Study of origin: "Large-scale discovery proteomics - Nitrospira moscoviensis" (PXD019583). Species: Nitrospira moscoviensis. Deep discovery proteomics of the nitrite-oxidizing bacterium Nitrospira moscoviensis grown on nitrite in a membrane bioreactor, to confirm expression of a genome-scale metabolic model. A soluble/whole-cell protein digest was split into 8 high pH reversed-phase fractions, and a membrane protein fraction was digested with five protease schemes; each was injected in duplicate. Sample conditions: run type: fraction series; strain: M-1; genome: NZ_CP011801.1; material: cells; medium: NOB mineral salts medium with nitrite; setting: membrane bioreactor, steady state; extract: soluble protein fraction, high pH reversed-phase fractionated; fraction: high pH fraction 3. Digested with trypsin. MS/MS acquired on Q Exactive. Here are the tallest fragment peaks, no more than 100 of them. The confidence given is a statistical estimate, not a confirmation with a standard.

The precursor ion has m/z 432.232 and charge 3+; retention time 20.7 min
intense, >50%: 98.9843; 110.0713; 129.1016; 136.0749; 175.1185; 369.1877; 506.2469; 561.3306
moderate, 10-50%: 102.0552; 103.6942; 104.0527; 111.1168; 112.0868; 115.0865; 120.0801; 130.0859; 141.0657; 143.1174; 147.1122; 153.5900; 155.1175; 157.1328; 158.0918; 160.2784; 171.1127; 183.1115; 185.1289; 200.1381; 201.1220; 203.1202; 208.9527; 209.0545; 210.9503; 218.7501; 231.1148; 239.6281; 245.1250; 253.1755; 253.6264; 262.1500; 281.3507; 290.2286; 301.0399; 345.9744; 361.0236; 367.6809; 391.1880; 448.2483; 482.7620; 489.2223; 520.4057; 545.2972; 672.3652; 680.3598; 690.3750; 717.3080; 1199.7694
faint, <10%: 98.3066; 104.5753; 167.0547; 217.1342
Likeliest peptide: RPDHVELSVSR (0.99)
Modifications: none
Molecular formula: C54H91N19O18
Calculated monoisotopic mass: 1293.6789 Da
Matched intensity: 41%
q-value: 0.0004
Protein match: Putative Amylo-alpha-1,6-glucosidase (NITMOv2_2514, A0A0K2GEB6)
Neutral mass: 1293.674 Da
Ions assigned:
m/z 102.0552: E immonium
m/z 110.0713: H immonium
m/z 112.0868: R-NH3 immonium
m/z 158.0918: y1-NH3
m/z 175.1185: y1
m/z 245.1250: y2-NH3
m/z 253.6264: b4++
m/z 262.1500: y2
m/z 367.6809: b6++
m/z 369.1877: b3
m/z 448.2483: y4
m/z 489.2223: b4-NH3
m/z 506.2469: b4
m/z 561.3306: y5
m/z 672.3652: y6-H2O
m/z 690.3750: y6